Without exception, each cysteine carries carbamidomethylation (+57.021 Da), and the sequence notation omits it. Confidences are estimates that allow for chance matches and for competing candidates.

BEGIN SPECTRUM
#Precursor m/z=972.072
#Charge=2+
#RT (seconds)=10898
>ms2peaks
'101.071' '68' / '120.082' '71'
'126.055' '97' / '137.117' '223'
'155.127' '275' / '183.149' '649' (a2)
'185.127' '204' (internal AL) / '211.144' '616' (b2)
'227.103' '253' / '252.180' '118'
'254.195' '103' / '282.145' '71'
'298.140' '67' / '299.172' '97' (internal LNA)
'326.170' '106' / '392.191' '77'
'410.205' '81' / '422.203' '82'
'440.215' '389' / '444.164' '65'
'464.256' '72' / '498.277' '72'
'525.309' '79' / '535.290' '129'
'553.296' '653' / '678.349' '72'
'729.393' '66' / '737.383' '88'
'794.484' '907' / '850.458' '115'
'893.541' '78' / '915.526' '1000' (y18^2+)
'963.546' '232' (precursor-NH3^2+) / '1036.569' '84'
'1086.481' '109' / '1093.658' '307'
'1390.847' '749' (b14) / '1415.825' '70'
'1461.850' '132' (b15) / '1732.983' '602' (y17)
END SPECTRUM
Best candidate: LPAGTLNALEILALAGHLR
Probability correct: 45%
Next best: something else (55%)
Neutral mass: 1942.129 Da

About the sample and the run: Origin (species): Homo sapiens. Fragmentation type: HCD.